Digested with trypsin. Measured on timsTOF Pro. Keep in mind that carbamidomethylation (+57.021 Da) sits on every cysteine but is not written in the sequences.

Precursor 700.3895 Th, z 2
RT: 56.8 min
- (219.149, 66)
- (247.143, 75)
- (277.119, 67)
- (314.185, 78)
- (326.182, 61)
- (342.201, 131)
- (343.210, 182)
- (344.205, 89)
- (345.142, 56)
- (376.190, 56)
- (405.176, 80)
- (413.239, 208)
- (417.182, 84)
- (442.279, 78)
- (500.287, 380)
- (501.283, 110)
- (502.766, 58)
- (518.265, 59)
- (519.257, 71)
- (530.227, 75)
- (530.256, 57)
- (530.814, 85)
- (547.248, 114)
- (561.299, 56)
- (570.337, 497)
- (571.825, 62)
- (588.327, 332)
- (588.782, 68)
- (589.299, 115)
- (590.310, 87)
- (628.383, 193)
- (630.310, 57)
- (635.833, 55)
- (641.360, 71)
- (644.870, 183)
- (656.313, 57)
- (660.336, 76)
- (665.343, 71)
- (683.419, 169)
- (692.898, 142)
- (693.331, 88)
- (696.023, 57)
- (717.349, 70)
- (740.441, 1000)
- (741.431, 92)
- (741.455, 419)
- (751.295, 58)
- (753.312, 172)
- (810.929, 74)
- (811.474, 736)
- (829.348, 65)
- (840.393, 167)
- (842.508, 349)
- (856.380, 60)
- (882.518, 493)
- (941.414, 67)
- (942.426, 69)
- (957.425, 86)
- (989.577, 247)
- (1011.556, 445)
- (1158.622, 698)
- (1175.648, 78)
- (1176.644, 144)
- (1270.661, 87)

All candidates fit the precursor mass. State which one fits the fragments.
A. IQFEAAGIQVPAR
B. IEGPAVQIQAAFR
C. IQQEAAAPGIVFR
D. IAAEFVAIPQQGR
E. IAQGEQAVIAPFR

IQFEAAGIQVPAR (A). The number of matched b and y ions is 13 for A, 0 for B, 1 for C, 0 for D and 0 for E.

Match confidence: secure, 99%
Labelled peaks:
343.21,y(3) +PAR
442.28,y(4) +V
570.34,y(5) +Q
683.42,y(6) +I
740.44,y(7) +G
811.47,y(8) +A
882.52,y(9) +A
1011.56,y(10) +E
1158.62,y(11) +F
518.27,b(4)
589.30,b(5) +A
660.34,b(6) +A
717.35,b(7) +G
326.18,y(3)-NH3
561.30,a(5)
277.12,internal-FE
405.18,internal-QFE